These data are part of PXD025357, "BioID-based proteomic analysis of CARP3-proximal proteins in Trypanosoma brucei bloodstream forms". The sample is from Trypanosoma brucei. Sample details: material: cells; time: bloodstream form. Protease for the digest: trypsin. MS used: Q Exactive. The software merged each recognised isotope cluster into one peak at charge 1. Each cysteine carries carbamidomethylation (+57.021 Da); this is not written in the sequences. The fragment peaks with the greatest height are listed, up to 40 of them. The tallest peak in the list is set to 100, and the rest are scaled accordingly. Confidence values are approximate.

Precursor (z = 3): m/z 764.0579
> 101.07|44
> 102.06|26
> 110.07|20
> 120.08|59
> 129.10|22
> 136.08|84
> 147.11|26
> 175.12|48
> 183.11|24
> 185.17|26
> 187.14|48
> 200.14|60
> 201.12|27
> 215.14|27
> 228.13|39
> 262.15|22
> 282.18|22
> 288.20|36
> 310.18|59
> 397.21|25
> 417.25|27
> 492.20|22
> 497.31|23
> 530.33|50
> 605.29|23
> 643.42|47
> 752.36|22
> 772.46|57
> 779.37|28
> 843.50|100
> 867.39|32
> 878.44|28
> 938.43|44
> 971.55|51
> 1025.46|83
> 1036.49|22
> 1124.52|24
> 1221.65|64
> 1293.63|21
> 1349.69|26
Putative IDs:
1) (pyro)-QVVSSSEQLQSYQAEIIELR, probability 99%
Formula: C99H160N26O36
Monoisotopic mass: 2289.1489 Da
Share of listed intensity explained: 50%
Bond coverage: 11 of 19
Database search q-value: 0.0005
Measured neutral mass: 2289.152 Da
Order taken from the database: Q1-V3, S5-Q10, S11-Y12
Annotation: y7 = 843.50, Y immonium = 136.08, y10 = 1221.65, b3 = 310.18, y6 = 772.46, y8 = 971.55, y4 = 530.33, y1 = 175.12, y5 = 643.42, Q immonium = 101.07, y2 = 288.20, y3 = 417.25, E immonium = 102.06, b4 = 397.21, a2 = 183.11, a3 = 282.18